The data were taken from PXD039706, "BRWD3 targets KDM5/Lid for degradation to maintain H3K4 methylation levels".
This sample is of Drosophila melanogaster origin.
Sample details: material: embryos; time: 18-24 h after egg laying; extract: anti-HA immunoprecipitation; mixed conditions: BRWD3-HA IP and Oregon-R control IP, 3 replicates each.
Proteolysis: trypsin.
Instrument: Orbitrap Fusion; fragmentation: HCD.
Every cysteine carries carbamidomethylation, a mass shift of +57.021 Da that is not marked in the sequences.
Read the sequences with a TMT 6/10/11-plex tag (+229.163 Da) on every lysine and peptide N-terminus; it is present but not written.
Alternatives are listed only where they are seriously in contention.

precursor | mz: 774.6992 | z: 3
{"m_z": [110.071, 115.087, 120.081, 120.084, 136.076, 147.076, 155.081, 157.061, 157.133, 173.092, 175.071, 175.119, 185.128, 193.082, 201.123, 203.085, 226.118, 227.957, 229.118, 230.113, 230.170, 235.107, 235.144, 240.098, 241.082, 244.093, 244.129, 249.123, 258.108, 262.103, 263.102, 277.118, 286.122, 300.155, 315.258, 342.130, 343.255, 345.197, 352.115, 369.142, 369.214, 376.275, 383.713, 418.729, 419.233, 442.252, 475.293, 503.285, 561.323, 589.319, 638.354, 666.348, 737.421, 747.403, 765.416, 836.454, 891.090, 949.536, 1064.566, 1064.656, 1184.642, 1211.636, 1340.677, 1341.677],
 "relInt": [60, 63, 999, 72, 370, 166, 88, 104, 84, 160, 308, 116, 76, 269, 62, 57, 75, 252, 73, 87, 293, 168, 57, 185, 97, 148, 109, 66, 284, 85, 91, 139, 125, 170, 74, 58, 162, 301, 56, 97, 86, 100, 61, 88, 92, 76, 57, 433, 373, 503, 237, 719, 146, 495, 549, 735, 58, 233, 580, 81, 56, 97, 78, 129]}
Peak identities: 193.082 (y2), 343.255 (b1), 503.285 (b2), 666.348 (b3), 765.416 (b4), 836.454 (b5), 949.536 (b6), 1064.566 (b7), 1211.636 (b8), 1340.677 (b9), 175.071 (y2-H2O), 262.103 (y3-H2O), 747.403 (b4-H2O), 315.258 (a1), 475.293 (a2), 638.354 (a3), 737.421 (a4), 155.081 (int(AT-H2O)), 157.133 (int(AL-CO)), 173.092 (int(AT)), 185.128 (int(AL)), 201.123 (int(LD-CO)), 203.085 (int(MA)), 226.118 (int(ATA-H2O)), 229.118 (int(LD)), 230.113 (int(AAS)), 235.107 (int(DF-CO)), 240.098 (int(EQ-H2O)), 244.129 (int(ATA)), 249.123 (int(FE-CO)), 258.108 (int(EQ)), 263.102 (int(DF)), 277.118 (int(FE)), 300.155 (int(ALD)), 120.081 (immonium F), 136.076 (immonium Y), 230.170 (tag ion)
ID: LCYVALDFEQEMATAASSS, probability 0.99
Modifications: only the fixed ones
Molecular formula: C97[13C]4H157N22[15N]O35S2
Calculated monoisotopic mass: 2321.0758 Da
Precursor mass error: -0.0 ppm
Matched intensity: 72%
Observed mass: 2321.076 Da
Termini: one end was not made by the enzyme